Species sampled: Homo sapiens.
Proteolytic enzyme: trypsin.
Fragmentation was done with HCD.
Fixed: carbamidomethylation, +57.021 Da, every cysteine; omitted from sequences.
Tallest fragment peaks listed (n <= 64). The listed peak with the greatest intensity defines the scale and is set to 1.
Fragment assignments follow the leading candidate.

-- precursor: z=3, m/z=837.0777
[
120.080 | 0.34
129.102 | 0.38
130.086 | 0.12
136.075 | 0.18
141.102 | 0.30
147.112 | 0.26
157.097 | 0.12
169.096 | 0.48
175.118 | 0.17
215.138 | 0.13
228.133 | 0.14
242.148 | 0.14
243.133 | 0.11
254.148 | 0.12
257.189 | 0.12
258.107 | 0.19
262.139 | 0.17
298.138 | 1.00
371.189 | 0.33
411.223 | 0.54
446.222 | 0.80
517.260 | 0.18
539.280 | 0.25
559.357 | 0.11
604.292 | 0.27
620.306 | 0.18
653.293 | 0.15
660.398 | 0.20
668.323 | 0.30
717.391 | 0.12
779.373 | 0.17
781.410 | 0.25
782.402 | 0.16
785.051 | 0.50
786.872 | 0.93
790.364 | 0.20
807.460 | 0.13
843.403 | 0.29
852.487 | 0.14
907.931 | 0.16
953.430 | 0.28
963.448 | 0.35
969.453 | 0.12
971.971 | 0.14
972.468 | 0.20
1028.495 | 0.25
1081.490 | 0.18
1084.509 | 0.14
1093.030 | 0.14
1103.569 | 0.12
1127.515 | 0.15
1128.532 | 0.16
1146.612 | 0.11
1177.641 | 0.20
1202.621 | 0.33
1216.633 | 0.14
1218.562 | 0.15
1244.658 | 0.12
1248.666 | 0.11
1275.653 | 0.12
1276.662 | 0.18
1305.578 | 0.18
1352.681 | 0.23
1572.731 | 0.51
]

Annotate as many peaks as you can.
129.102 (a1) | 130.086 (y1-17) | 136.075 (Y immonium) | 141.102 (internal PA-28) | 147.112 (y1) | 157.097 (b1) | 169.096 (internal PA) | 215.138 (internal EL-28) | 242.148 (internal LQ) | 243.133 (internal EL) | 254.148 (b2) | 258.107 (internal QE) | 262.139 (y2) | 298.138 (internal PAE) | 371.189 (internal ELQ) | 411.223 (internal PAEL) | 446.222 (y4) | 517.260 (y5) | 539.280 (internal PAELQ) | 604.292 (y6) | 653.293 (y11(2+)) | 668.323 (internal PAELQE) | 785.051 (y21(3+)) | 786.872 (y14(2+)) | 790.364 (y7) | 843.403 (y15(2+)) | 907.931 (y16(2+)) | 953.430 (y8) | 963.448 (y17-17(2+)) | 971.971 (y17(2+)) | 972.468 (y17(2+) isotope) | 1028.495 (y18(2+)) | 1081.490 (y9) | 1084.509 (y19-17(2+)) | 1093.030 (y19(2+)) | 1128.532 (y20(2+)) | 1218.562 (y10) | 1305.578 (y11) | 1572.731 (y14)

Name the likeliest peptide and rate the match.
(carb)-LPAELQELPGLSHQYWSAPSDK - 0.99